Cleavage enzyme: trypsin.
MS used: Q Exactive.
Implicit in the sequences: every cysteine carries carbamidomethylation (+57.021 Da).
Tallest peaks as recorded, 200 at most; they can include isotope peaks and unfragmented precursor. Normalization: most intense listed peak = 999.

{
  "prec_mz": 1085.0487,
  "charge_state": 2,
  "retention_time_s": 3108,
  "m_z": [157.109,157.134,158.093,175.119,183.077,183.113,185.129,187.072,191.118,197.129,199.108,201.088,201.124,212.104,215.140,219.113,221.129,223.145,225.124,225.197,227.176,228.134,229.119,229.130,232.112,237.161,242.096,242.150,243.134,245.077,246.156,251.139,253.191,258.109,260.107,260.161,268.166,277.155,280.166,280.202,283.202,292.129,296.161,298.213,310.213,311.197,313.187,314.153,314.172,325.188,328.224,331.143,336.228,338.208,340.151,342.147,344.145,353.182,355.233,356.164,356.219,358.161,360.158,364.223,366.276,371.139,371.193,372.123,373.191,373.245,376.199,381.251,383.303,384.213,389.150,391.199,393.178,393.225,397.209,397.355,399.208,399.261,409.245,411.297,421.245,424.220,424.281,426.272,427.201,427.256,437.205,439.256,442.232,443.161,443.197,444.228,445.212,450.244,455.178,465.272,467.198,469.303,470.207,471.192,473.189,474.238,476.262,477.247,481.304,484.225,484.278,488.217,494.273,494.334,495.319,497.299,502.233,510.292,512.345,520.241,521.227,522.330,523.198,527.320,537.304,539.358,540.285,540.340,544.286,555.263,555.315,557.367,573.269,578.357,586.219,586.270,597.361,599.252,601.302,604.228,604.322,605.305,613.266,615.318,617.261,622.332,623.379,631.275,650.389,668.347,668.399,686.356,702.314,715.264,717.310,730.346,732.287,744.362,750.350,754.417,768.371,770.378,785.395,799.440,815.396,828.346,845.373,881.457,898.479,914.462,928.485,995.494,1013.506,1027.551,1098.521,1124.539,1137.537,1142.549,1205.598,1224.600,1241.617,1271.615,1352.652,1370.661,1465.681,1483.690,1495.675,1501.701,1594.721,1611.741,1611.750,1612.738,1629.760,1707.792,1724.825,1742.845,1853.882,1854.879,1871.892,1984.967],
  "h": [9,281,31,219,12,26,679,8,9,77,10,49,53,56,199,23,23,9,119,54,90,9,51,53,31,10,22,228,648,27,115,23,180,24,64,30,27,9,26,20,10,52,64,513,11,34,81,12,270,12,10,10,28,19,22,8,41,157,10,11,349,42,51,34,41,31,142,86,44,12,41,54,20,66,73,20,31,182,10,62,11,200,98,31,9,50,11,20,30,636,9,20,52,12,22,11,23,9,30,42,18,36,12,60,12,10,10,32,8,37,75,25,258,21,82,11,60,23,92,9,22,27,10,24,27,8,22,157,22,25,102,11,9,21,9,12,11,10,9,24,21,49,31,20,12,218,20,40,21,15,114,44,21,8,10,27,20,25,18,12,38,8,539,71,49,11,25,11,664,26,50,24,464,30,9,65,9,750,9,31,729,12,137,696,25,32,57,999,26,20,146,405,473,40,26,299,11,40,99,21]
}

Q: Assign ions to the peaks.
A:
y1 +R 175.119
y2 +A 246.156
y3 +F 393.225
y4 +T 494.273
y5 +Q 622.332
y6 +Y 785.395
y7 +I 898.479
y8 +D 1013.506
y9 +E 1142.549
y10 +V 1241.617
y11 +E 1370.661
y12 +M 1501.701
y13 +Q 1629.760
y14 +L 1742.845
y15 +E 1871.892
y16 +L 1984.967
b2 +AL 185.129
b3 +L 298.213
b4 +E 427.256
b5 +L 540.340
b6 +Q 668.399
b7 +M 799.440
b8 +E 928.485
b9 +V 1027.551
b11 +ED 1271.615
y1-H2O 157.109
y1-NH3 158.093
y2-NH3 229.130
y3-NH3 376.199
y4-H2O 476.262
y4-NH3 477.247
y5-H2O 604.322
y5-NH3 605.305
y6-NH3 768.371
y7-NH3 881.457
y8-H2O 995.494
y9-H2O 1124.539
y10-NH3 1224.600
y11-H2O 1352.652
y12-H2O 1483.690
y13-H2O 1611.750
y13-NH3 1612.738
y14-H2O 1724.825
y15-H2O 1853.882
b3-H2O 280.202
b4-H2O 409.245
b5-H2O 522.330
b6-H2O 650.389
a2 157.134
a4 399.261
a5 512.345
internal FA-CO 191.118
internal EV-CO 201.124
internal LE-CO 215.140
internal FA 219.113
internal LE-H2O 225.124
internal LL 227.176
internal EV 229.119
internal QM-CO 232.112
internal LQ 242.150
internal LE 243.134
internal ED 245.077
internal QM 260.107
internal IY 277.155
internal YQ 292.129
internal LLE-H2O 338.208
internal EVE-H2O 340.151
internal MEV-H2O 342.147
internal VED 344.145
internal ELQ-H2O 353.182
internal LLE 356.219
internal EVE 358.161
internal MEV 360.158
internal QME-H2O 371.139
internal ELQ 371.193
internal LQM 373.191
internal QME 389.150
internal YQT 393.178
internal LLEL 469.303
internal EVED 473.189
internal LELQ 484.278
internal QMEV 488.217
internal ELQM 502.233
internal DIYQ 520.241
internal EDIY 521.227

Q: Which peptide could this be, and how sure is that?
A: ALLELQMEVEDIYQTFAR, 99%

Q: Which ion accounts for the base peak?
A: The ion y12 gives the peak at m/z 1501.701; it corresponds to the last 12 residues (MEVEDIYQTFAR), charge 1+.

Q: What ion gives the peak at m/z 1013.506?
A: You are looking at y8 at m/z 1013.506, which corresponds to the last 8 residues (DIYQTFAR), charge 1+.

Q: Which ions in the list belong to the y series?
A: y1, y2, y3, y4, y5, y6, y7, y8, y9, y10, y11, y12, y13, y14, y15 and y16.